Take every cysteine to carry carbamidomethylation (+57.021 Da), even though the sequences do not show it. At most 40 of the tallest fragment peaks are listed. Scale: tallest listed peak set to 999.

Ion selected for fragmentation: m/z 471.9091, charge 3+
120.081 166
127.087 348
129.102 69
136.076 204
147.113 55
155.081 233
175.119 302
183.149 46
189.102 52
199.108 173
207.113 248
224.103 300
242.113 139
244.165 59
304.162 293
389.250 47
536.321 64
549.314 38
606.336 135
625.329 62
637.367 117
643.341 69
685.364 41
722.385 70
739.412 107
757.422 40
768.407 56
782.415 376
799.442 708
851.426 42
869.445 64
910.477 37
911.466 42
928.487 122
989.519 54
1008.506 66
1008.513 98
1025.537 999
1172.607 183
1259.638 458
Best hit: GPSFPEPLREER
Confidence: 99%
Chemical formula: C62H96N18O20
Theoretical neutral mass: 1412.7048 Da
Mass error: +0.5 ppm
Matched intensity: 73%
Bonds covered: 7 of 11
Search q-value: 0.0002
From protein: Uroporphyrinogen decarboxylase (Urod, P70697)
Species: Mus musculus
Order taken from the database: G1-P2, P7-E10
Fragment annotation:
120.081 166 imm F
127.087 348 a2
129.102 69 none
136.076 204 none
147.113 55 none
155.081 233 b2
175.119 302 y1
183.149 46 none
189.102 52 none
199.108 173 none
207.113 248 none
224.103 300 b3-H2O
242.113 139 b3
244.165 59 none
304.162 293 y2
389.250 47 none
536.321 64 none
549.314 38 none
606.336 135 none
625.329 62 int(PLREE)
637.367 117 none
643.341 69 none
685.364 41 y5-NH3
722.385 70 int(PEPLRE)
739.412 107 none
757.422 40 none
768.407 56 none
782.415 376 y6-NH3
799.442 708 y6
851.426 42 none
869.445 64 none
910.477 37 y7-H2O
911.466 42 y7-NH3
928.487 122 y7
989.519 54 none
1008.506 66 none
1008.513 98 y8-NH3
1025.537 999 y8
1172.607 183 y9
1259.638 458 y10

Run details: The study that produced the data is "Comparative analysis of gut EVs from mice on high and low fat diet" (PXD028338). The analysed material came from Mus musculus. Conditions of this sample: material: small intestine-derived extracellular vesicles; treatment: high-fat diet; extract: ultracentrifugation and sucrose cushion EV pellet. Proteolytic enzyme: trypsin. The peptides were measured on Q Exactive HF.